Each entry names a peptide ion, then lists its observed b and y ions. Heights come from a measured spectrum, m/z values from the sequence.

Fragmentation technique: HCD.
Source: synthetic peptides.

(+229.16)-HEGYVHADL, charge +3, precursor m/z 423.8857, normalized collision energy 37
132.102 25 y1
184.118 36 b1²⁺
247.129 15 y2
248.639 20 b2²⁺
277.150 34 b3²⁺
277.650 16 y5²⁺
318.166 10 y3
358.682 25 b4²⁺
359.182 19 y6²⁺
367.229 100 b1
408.216 8 b5²⁺
455.225 11 y4
476.746 5 b6²⁺
496.272 16 b2
553.293 46 b3
554.293 23 y5
569.778 1 b8²⁺
716.357 70 b4
717.357 52 y6
815.425 26 b5

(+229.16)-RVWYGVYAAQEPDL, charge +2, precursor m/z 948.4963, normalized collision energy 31
132.102 1 y1
247.129 17 y2
344.182 85 y3
386.271 5 b1
473.224 5 y4
485.340 2 b2
577.321 16 b7²⁺
601.283 1 y5
612.840 26 b8²⁺
648.359 29 b9²⁺
671.419 5 b3
672.320 1 y6
712.388 53 b10²⁺
776.909 100 b11²⁺
825.435 5 b12²⁺
834.482 6 b4
882.949 45 b13²⁺
891.504 5 b5
990.572 11 b6
1153.636 8 b7
1224.673 11 b8
1295.710 17 b9
1423.768 16 b10
1552.811 29 b11

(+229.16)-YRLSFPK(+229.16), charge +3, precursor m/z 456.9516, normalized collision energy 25
237.168 55 y2²⁺
275.171 19 b2²⁺
310.702 5 y3²⁺
331.713 3 b3²⁺
375.229 12 b4²⁺
376.276 12 y1
448.763 27 b5²⁺
473.328 100 y2
497.290 4 b6²⁺
620.397 8 y3
707.429 6 y4
749.451 1 b4
820.513 5 y5
896.519 3 b5